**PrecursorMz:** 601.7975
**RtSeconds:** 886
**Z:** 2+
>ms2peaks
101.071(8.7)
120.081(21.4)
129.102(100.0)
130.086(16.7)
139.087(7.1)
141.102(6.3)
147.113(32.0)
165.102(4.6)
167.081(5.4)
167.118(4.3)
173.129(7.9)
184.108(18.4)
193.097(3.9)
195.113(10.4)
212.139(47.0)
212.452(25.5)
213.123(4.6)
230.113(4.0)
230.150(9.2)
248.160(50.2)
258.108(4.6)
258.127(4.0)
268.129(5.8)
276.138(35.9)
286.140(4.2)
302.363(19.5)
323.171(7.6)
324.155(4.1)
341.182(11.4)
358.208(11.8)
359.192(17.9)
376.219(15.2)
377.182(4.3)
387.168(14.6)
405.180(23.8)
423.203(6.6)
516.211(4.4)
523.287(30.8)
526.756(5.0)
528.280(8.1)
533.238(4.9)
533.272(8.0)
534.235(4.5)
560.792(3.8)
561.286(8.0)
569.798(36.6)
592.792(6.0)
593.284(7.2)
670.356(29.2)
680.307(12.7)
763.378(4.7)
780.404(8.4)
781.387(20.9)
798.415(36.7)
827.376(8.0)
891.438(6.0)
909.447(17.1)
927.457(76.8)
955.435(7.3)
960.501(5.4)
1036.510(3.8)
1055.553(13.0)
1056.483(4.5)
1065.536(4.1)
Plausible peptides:
- M(ox)KEQFFQTK, 0.99
Chemical formula: C54H83N13O16S; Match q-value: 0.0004; Precursor neutral mass: 1201.580 Da; Order not shown by the fragments: none
Assignments: 147.113 y1 +K; 248.160 y2 +T; 376.219 y3 +Q; 523.287 y4 +F; 670.356 y5 +F; 798.415 y6 +Q; 927.457 y7 +E; 1055.553 y8 +K; 528.280 y8^2+; 276.138 b2 +M(ox)K; 405.180 b3 +E; 533.238 b4 +Q; 680.307 b5 +F; 827.376 b6 +F; 955.435 b7 +Q; 1056.483 b8 +T; 129.102 y1-H2O; 130.086 y1-NH3; 230.150 y2-H2O; 358.208 y3-H2O; 359.192 y3-NH3; 780.404 y6-H2O; 781.387 y6-NH3; 909.447 y7-H2O; 212.139 b2-CH4SO; 258.127 b2-H2O; 341.182 b3-CH4SO; 387.168 b3-H2O; 516.211 b4-NH3; 763.378 b6-CH4SO; 891.438 b7-CH4SO; 377.182 a3; 569.798 prec-CH4SO^2+; 592.792 prec-H2O^2+; 593.284 prec-NH3^2+; 230.113 internal QT; 258.108 internal EQ; 423.203 internal QFF; 533.272 internal KEQF; 101.071 immonium Q; 120.081 immonium F

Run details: The sample originates from Legionella pneumophila. enzyme=trypsin. MS2 spectra: HCD, acquired on Q Exactive.